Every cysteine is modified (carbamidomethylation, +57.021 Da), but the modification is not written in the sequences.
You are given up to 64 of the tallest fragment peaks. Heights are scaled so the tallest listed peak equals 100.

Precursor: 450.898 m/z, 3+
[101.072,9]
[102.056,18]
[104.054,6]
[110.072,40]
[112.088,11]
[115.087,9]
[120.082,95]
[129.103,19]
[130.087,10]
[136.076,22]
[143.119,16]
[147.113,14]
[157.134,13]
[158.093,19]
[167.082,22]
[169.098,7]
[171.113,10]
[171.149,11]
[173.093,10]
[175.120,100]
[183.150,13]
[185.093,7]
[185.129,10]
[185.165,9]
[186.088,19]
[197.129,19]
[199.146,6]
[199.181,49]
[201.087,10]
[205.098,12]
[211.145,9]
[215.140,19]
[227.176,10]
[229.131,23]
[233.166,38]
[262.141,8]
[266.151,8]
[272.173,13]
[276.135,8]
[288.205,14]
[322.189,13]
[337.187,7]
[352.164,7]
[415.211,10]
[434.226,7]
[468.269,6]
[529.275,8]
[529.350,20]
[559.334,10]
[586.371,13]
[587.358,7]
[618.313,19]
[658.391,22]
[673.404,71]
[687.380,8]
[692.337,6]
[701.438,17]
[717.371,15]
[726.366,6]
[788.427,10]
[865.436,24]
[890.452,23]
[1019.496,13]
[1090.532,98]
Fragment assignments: y1 +R 175.120 | y2 +P 272.173 | y7 890.452 | y8 +E 1019.496 | y9 +A 1090.532 | y1-NH3 158.093 | y4-NH3 468.269 | a2 233.166 | immonium E 102.056 | immonium R-NH3 112.088 | immonium F 120.082
Putative peptide: FIAEFEEGRPR - 0.99
Modifications: none | Molecular formula: C61H91N17O18 | Share of listed intensity explained: 36% | Backbone bonds with an ion: 5 of 10

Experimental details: Sample source (organism): Streptomyces rimosus subsp. rimosus. Sample conditions: material: cells. Proteins were digested with trypsin. Mass spectrometer: Q Exactive HF. Fragment m/z values are singly charged equivalents where a charge could be assigned, and as recorded otherwise.